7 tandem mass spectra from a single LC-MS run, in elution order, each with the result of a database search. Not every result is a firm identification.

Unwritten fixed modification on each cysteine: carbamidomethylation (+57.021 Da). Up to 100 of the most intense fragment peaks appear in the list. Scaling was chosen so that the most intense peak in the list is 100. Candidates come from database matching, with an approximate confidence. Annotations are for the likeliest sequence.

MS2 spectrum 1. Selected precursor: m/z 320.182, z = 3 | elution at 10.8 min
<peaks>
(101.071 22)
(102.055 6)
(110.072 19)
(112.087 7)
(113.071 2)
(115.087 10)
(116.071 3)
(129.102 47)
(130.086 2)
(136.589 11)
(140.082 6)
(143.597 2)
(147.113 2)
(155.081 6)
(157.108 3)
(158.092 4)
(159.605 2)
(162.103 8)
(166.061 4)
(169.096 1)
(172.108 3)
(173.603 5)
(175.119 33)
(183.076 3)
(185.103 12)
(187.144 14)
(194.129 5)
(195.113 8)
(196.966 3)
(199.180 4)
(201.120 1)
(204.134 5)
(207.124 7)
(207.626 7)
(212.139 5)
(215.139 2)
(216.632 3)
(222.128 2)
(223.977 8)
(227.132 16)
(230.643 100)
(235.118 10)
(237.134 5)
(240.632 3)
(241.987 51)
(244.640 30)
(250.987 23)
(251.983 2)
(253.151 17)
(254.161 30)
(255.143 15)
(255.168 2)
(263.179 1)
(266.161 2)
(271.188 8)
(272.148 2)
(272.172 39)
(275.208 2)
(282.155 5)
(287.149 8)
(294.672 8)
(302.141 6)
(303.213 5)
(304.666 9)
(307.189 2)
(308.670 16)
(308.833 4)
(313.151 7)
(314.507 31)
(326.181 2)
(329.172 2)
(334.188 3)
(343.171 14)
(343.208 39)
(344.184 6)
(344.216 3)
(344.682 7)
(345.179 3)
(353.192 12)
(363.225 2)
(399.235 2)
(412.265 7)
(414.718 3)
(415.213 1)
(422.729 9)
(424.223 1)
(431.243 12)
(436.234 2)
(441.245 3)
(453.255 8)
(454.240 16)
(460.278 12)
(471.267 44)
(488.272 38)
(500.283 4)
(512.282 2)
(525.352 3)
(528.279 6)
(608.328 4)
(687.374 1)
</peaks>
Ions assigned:
- 175.119: y1 +R
- 272.172: y2 +P
- 136.589: y2++
- 343.208: y3 +A
- 172.108: y3++
- 471.267: y4 +Q
- 608.328: y5 +H
- 304.666: y5++
- 353.192: y6++ +P
- 431.243: y7++ +R
- 254.161: b2 +PR
- 488.272: b4 +PH
- 244.640: b4++
- 308.670: b5++ +Q
- 687.374: b6 +A
- 344.184: b6++
- 157.108: y1-H2O
- 158.092: y1-NH3
- 255.143: y2-NH3
- 326.181: y3-NH3
- 453.255: y4-H2O
- 454.240: y4-NH3
- 344.682: y6-NH3++
- 422.729: y7-NH3++
- 237.134: b2-NH3
- 334.188: b3-NH3
- 460.278: a4
- 314.507: p-NH3+++
- 169.096: internal AP
- 207.124: internal PH-CO
- 235.118: internal PH
- 101.071: imm. Q
- 110.072: imm. H
- 112.087: imm. R-NH3
Leading candidate: PRPHQAPR (0.90)
Molecular formula: C41H67N17O10 | Backbone bonds with an ion: 7 of 7 | Residues the ladder does not order: none

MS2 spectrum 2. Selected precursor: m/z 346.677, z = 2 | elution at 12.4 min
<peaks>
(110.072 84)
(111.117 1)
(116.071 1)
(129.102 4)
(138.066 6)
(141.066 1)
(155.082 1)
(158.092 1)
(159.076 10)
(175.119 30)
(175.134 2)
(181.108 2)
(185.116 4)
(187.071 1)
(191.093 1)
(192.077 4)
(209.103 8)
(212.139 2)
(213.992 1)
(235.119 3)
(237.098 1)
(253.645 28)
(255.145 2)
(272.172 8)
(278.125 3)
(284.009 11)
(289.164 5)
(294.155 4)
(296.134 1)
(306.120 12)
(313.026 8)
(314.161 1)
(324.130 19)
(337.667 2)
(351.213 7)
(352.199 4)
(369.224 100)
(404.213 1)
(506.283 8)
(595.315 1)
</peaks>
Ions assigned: no assignments
Leading candidate: none found

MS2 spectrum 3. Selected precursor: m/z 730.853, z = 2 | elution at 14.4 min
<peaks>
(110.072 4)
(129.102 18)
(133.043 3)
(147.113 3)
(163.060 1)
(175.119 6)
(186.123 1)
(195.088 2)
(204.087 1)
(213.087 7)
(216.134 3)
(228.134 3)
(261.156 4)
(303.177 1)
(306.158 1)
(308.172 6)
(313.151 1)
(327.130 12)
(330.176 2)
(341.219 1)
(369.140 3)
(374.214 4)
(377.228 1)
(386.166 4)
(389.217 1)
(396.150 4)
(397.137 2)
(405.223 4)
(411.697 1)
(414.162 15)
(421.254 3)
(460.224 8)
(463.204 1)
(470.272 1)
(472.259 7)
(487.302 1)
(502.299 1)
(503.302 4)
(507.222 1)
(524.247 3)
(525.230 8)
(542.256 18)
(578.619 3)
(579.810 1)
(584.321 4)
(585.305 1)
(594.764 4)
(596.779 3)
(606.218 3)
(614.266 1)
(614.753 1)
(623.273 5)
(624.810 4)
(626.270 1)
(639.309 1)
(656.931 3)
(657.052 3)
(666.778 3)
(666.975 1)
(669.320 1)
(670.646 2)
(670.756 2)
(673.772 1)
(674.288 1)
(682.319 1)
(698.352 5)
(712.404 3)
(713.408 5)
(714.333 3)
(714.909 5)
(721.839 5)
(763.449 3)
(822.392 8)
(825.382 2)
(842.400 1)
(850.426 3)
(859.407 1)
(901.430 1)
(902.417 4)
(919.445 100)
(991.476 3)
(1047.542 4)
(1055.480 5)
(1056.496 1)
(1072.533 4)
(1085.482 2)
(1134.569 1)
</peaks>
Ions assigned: no assignments
Leading candidate: no peptide assigned

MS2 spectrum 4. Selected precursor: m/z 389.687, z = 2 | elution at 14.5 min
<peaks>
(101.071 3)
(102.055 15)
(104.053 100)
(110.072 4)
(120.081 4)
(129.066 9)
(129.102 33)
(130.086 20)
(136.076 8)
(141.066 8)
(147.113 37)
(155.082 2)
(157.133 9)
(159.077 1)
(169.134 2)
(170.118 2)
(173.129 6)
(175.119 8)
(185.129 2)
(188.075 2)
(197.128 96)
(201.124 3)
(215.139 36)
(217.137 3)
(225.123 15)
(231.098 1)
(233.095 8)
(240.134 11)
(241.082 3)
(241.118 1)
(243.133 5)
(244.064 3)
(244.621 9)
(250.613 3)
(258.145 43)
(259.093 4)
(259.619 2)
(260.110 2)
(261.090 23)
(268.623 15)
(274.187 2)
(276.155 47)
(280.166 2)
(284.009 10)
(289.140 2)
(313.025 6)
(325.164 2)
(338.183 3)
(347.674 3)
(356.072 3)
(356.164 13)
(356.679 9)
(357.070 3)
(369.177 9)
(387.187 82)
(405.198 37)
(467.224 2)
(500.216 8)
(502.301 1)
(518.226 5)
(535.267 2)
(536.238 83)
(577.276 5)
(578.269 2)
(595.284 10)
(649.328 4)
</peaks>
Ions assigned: no assignments
Leading candidate: unassigned

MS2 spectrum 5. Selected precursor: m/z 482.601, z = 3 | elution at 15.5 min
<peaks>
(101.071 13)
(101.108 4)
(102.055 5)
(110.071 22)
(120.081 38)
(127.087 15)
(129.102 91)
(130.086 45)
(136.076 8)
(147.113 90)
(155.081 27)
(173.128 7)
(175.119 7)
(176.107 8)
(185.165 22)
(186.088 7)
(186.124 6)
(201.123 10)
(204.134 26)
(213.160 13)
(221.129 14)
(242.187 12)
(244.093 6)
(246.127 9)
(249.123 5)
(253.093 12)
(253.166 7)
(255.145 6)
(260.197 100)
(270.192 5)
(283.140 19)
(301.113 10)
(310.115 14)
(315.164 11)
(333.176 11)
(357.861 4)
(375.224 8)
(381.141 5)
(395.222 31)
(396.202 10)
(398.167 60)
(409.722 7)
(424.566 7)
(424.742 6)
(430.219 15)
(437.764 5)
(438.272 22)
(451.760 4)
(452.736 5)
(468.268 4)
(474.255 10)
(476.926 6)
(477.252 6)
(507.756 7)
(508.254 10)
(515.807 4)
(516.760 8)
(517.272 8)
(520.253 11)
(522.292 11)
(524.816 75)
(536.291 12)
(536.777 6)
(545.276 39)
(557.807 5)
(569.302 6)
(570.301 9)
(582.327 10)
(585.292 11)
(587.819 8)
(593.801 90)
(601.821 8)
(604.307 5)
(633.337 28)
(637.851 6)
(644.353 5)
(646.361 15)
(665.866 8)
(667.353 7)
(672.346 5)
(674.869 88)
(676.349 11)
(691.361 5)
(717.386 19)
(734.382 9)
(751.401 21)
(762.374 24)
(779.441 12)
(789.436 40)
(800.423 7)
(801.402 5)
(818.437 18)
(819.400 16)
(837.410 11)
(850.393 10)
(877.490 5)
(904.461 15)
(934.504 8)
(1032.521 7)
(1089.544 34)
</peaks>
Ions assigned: no assignments
Leading candidate: no peptide assigned

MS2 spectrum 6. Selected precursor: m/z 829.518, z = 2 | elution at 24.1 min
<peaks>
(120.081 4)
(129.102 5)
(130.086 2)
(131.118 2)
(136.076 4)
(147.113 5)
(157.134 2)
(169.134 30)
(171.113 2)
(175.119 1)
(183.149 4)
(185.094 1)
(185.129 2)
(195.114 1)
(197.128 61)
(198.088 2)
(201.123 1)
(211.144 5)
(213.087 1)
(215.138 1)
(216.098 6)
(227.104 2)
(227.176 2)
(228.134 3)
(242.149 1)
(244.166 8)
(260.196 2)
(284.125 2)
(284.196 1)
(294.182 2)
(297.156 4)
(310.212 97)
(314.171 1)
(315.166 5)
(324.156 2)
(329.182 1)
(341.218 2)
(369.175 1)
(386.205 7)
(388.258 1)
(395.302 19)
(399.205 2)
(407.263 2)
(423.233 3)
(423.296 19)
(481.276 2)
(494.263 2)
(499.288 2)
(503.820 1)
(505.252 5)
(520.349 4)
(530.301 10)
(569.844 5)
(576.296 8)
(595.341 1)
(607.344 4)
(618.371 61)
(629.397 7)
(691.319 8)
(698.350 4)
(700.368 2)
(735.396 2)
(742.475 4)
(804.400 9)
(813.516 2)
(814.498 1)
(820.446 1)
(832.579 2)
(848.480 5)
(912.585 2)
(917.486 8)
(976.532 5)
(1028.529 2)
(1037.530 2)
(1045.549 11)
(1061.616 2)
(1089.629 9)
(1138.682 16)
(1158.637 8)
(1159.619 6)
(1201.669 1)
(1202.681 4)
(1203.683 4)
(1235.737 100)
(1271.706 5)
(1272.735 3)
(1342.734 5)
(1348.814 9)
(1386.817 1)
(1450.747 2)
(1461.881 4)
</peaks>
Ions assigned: no assignments
Leading candidate: unidentified

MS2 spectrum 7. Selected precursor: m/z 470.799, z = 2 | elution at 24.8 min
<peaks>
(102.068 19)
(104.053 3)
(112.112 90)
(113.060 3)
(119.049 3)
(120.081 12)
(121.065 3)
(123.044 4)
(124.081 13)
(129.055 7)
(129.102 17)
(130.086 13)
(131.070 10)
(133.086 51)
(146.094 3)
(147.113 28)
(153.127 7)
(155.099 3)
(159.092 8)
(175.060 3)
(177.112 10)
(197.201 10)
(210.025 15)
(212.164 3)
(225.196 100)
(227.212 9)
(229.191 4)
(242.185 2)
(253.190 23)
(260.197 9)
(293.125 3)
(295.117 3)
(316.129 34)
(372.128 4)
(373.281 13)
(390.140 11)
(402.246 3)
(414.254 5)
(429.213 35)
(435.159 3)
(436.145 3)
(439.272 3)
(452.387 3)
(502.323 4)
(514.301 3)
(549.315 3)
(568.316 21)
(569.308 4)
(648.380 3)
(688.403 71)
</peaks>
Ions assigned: no assignments
Leading candidate: unassigned

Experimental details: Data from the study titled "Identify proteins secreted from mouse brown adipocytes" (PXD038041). The analysed material came from Mus musculus. The study looked for proteins secreted by brown adipocytes that could drive browning of white fat. Serum-free conditioned medium from differentiated immortalized mouse brown adipocytes was concentrated and profiled by gel-based LC-MS/MS proteomics to catalogue secreted proteins. Serum-free conditioned medium (24 h) concentrated with 3-kDa filter; 10 µg SDS-PAGE, <40 kDa region cut into ten bands, in-gel trypsin digestion; nanoLC-MS/MS on Q Exactive, data-dependent top-15. Experimental condition: strain: immortalized brown preadipocytes; material: conditioned medium of differentiated brown adipocytes; medium: serum-free medium, 24 h; extract: 3-kDa concentrated secreted proteins, in-gel tryptic digest. The protein sample was treated with trypsin for digestion. Data acquired on Q Exactive.